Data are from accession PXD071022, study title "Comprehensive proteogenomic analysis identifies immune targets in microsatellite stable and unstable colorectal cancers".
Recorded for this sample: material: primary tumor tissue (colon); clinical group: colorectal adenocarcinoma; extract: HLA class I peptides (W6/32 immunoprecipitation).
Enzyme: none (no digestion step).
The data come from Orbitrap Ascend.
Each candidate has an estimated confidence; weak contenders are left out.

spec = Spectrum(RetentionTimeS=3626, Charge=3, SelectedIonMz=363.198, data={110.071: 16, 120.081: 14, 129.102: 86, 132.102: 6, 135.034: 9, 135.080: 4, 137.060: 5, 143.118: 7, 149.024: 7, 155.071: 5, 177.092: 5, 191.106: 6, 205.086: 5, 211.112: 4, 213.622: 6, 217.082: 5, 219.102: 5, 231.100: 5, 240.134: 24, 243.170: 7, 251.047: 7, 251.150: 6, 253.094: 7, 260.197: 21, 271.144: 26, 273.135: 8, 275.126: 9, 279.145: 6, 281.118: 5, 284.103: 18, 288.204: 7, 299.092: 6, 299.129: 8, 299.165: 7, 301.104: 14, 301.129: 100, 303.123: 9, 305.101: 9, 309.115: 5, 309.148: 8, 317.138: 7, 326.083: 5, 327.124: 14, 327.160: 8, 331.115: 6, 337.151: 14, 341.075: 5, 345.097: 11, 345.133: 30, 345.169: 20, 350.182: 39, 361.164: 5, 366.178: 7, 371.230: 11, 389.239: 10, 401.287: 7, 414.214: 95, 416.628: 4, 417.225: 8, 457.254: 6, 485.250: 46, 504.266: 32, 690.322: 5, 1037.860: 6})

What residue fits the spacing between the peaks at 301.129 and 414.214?
The gap amounts to 113.085; the matching residue is leucine or isoleucine (L/I) at residue mass 113.084.

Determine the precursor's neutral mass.
Taking the proton mass 1.00728 off the m/z and then multiplying by 3 gives 1086.572 Da.

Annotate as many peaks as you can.
132.102: y1 +L
260.197: y2 +K
389.239: y3 +E
504.266: y4 +D
301.129: b2 +YH
414.214: b3 +I
485.250: b4 +A
243.170: y2-NH3
371.230: y3-H2O
273.135: a2
457.254: a4
251.150: int. HI
110.071: imm H

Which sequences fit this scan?
YHIAVDEKL (firm, 99%)

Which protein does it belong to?
WD repeat-containing protein 81 (WDR81, Q562E7), residues 287 to 295.